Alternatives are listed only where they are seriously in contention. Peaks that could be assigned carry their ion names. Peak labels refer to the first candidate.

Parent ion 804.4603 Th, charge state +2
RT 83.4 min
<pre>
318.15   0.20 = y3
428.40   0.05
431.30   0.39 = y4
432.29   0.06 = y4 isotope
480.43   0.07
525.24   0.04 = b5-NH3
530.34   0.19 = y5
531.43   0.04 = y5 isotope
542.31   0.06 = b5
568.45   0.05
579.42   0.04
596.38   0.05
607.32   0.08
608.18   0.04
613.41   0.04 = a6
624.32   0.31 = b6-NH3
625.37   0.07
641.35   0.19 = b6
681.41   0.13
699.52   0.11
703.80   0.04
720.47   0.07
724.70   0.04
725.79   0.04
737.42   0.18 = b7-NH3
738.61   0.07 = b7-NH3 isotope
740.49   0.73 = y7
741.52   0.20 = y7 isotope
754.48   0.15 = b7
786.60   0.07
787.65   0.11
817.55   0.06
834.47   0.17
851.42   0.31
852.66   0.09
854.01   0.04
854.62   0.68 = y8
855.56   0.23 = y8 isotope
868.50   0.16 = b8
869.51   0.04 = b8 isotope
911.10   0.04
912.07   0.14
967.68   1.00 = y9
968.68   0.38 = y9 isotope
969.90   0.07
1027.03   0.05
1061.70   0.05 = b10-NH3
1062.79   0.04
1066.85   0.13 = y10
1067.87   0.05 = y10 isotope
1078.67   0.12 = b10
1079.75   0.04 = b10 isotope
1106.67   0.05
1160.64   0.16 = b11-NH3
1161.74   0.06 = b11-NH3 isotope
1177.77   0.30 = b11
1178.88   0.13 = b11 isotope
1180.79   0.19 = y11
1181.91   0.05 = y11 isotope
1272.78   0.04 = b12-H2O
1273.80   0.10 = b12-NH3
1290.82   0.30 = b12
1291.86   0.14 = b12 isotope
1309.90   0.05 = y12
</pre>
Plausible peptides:
  LANENVLNPIVIGNK (confidence 0.99)
Modified residues: none
Calculated monoisotopic mass: 1606.9043 Da
Mass error: +1.1 ppm
Backbone bonds with an ion: 9 of 14
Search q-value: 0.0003
Protein match: Phosphate acetyltransferase (HNR31_001192, A0A7V9Z5H7)
Organism: Thermaerobacillus caldiproteolyticus
Observed mass: 1606.906 Da
Order taken from the database: L1-N3, P9-I10, G13-K15

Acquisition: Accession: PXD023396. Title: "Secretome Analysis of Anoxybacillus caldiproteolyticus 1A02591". Organism: Thermaerobacillus caldiproteolyticus. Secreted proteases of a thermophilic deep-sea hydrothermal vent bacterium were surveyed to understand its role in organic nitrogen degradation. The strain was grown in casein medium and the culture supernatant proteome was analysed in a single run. Culture supernatant after 12 h at 55°C in casein medium; proteins precipitated with TCA/acetone, denatured in guanidine-HCl, reduced, alkylated, trypsin digested, ZipTip C18 desalted; LC-MS/MS on LTQ Orbitrap Elite. Conditions of this sample: strain: 1A02591; material: culture supernatant (secretome); medium: casein medium (0.3% casein, 0.2% yeast extract, artificial seawater, pH 7.5); time: 12 h growth at 55°C; extract: TCA/acetone precipitated proteins, trypsin digest; genome: JAEILW000000000. Protease for the digest: trypsin. Measured on LTQ Orbitrap Elite (CID). MS2 resolution: low (0.5 m/z tolerance).